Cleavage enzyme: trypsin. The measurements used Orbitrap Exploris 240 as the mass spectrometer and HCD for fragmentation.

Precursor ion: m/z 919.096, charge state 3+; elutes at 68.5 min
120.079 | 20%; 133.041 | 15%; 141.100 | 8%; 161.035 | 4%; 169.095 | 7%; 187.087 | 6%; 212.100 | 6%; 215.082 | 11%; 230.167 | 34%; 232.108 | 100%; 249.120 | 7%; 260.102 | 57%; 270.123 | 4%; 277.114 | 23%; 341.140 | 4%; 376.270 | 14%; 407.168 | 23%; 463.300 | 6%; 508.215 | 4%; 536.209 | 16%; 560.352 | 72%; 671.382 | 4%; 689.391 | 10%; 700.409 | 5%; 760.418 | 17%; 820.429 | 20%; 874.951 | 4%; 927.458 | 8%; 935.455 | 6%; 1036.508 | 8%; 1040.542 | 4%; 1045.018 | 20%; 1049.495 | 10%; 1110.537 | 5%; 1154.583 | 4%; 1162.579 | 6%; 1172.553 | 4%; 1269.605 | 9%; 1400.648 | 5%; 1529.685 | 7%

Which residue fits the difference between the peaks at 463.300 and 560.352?
The step is 97.052; proline (P) has residue mass 97.053 and matches it.

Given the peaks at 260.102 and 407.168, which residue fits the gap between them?
The interval measures 147.066 and matches phenylalanine (F), residue mass 147.068.

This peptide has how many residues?
19 residues in total.

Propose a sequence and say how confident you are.
C(cam)VFEMPNENDK(tmt)LNDMEPSK(tmt) (99%)

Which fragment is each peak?
120.079 -> F immonium | 133.041 -> a1 | 212.100 -> int. PN | 230.167 -> intact tag | 232.108 -> a2 | 249.120 -> int. FE-28 | 260.102 -> b2 | 277.114 -> int. FE | 341.140 -> int. PNE | 376.270 -> y1 | 407.168 -> b3 | 463.300 -> y2 | 508.215 -> a4 | 536.209 -> b4 | 560.352 -> y3 | 671.382 -> y4-18 | 689.391 -> y4 | 700.409 -> int. NDK(tmt)L | 760.418 -> y9^2+ | 820.429 -> y5 | 874.951 -> y11^2+ | 927.458 -> int. PNENDK(tmt) | 935.455 -> y6 | 1036.508 -> y14-17^2+ | 1045.018 -> y14^2+ | 1049.495 -> y7 | 1110.537 -> y15^2+ | 1162.579 -> y8

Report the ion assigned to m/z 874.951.
You are looking at y11^2+ at m/z 874.951, which corresponds to the last 11 residues (NDKLNDMEPSK), charge 2+.